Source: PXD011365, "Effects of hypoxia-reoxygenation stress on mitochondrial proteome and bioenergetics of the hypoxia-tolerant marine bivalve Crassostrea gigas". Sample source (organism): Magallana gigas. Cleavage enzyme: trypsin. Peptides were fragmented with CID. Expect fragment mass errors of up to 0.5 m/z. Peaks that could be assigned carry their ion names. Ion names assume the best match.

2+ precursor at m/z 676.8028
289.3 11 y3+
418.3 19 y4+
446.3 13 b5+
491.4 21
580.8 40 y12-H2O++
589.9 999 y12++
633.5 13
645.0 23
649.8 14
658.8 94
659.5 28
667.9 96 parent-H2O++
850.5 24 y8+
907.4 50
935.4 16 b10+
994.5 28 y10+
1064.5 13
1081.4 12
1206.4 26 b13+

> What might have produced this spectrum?
SSPSSGGM(+15.99)DIEAAK, probability 0.99